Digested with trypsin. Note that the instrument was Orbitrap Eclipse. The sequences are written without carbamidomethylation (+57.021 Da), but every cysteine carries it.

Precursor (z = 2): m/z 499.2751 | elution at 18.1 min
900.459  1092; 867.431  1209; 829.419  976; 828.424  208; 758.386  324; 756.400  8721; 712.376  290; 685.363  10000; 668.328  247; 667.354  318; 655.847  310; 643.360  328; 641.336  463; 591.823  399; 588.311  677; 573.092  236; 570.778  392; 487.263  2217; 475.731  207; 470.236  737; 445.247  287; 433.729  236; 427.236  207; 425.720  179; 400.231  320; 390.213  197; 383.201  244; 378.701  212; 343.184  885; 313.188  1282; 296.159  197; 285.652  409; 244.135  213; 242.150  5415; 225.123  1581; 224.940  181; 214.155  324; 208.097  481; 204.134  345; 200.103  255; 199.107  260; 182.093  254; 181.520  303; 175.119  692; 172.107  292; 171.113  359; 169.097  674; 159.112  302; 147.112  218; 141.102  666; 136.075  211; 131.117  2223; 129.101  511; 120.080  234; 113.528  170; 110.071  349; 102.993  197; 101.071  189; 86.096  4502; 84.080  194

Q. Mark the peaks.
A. {"imm L/I": 86.096, "imm Q": 101.071, "internal-AP-CO": 141.102, "internal-AP": 169.097, "internal-PT-CO": 171.113, "internal-QA-CO": 172.107, "y1": 175.119, "internal-PT": 199.107, "internal-QA": 200.103, "a2": 214.155, "b2-NH3": 225.123, "b2": 242.150, "y4^2+": 244.135, "y5-H2O^2+": 285.652, "b3-NH3": 296.159, "b3": 313.188, "y6^2+": 343.184, "y7^2+": 378.701, "y3": 390.213, "y8-H2O^2+": 433.729, "y4-NH3": 470.236, "y4": 487.263, "y5": 588.311, "y6-H2O": 667.354, "y6": 685.363, "y7": 756.400, "y8-NH3": 867.431}

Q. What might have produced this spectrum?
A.
* LQAPTPSQR: firm